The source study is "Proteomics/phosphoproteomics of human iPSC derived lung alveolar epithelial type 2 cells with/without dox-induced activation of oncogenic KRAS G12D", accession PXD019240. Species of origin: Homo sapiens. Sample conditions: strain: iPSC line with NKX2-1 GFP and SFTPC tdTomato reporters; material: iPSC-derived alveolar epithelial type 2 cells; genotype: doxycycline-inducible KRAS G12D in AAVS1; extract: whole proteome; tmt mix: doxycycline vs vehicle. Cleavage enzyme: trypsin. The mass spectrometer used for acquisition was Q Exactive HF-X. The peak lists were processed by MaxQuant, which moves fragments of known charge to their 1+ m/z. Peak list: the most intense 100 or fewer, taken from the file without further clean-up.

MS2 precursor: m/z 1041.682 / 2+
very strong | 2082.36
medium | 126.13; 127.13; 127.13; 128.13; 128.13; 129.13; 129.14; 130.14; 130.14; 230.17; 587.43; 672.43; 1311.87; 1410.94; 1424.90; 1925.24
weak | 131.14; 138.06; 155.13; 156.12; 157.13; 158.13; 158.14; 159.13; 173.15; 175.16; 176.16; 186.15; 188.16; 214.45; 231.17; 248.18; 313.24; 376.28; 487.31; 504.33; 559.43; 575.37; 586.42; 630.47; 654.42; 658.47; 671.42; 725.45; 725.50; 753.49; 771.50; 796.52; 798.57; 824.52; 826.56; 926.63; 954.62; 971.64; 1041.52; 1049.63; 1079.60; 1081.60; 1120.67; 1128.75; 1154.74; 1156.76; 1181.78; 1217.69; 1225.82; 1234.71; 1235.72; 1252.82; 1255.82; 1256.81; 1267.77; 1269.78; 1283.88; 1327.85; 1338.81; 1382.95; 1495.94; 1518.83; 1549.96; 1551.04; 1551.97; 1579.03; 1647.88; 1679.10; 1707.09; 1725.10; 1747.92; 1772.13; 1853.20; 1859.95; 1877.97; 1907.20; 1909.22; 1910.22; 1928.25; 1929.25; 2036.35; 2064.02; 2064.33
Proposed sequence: [TMT6plex]-K[TMT6plex]APAQK[TMT6plex]VPAQK[TMT6plex]
ID confidence: confident, 99%
PTMs: a TMT 6/10/11-plex tag on the N-terminus, a TMT 6/10/11-plex tag on K1, a TMT 6/10/11-plex tag on K6 and a TMT 6/10/11-plex tag on K11
Monoisotopic mass: 2081.3496 Da
Backbone bonds with an ion: 10 of 10
Taxon: Homo sapiens
Observed mass: 2081.349 Da
Ion assignments:
* 126.13 = reporter
* 127.13 = reporter
* 127.13 = reporter
* 128.13 = reporter
* 128.13 = reporter
* 129.13 = reporter
* 129.14 = reporter
* 130.14 = reporter
* 130.14 = reporter
* 131.14 = reporter
* 230.17 = cleaved tag
* 231.17 = cleaved tag iso1
* 376.28 = y1
* 487.31 = y2-NH3
* 504.33 = y2
* 559.43 = a1
* 575.37 = y3
* 587.43 = b1
* 630.47 = a2
* 654.42 = y4-H2O
* 658.47 = b2
* 672.43 = y4
* 753.49 = int(PAQK[TMT6plex]V)
* 771.50 = y5
* 798.57 = a4
* 826.56 = b4
* 926.63 = a5
* 954.62 = b5
* 1128.75 = y6
* 1283.88 = a6
* 1311.87 = b6
* 1327.85 = y8
* 1382.95 = a7
* 1410.94 = b7
* 1424.90 = y9
* 1495.94 = y10
* 1551.04 = a9
* 1579.03 = b9
* 1679.10 = a10
* 1707.09 = b10
* 2082.36 = precursor